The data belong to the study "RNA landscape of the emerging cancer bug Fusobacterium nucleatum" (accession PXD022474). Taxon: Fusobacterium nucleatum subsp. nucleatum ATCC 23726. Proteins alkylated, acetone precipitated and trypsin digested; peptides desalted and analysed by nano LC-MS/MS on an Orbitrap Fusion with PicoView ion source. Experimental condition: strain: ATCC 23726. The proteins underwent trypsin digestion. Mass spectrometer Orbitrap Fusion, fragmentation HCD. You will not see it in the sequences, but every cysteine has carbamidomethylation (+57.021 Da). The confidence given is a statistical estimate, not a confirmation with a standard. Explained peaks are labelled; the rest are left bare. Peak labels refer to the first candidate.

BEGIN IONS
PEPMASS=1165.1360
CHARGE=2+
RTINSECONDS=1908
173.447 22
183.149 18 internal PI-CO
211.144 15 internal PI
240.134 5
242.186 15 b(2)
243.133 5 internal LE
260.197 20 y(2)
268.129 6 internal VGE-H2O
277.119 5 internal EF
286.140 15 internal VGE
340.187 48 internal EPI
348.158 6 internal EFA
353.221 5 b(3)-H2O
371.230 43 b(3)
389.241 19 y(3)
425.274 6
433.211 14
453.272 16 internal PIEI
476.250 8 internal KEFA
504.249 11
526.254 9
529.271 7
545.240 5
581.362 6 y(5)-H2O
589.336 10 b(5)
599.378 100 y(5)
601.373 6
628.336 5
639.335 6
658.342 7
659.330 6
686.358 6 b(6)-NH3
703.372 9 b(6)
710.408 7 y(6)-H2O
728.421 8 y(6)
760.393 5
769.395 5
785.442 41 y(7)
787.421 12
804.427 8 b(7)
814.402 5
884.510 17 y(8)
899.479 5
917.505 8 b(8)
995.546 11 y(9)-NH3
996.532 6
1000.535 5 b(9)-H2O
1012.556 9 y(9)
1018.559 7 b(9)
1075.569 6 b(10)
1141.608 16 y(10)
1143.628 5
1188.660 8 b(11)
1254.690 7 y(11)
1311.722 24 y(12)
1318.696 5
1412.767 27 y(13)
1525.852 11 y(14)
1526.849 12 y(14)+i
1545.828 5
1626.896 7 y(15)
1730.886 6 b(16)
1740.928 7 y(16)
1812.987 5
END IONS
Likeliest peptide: IKEFANTLTGLEQVGEPIEIK, 99%
Error: -0.1 ppm
Bonds covered: 16 of 20
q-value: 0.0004
Species: Fusobacterium nucleatum
Neutral mass: 2328.257 Da
Order not shown by the fragments: I1-K2, F4-A5, P17-I18, I20-K21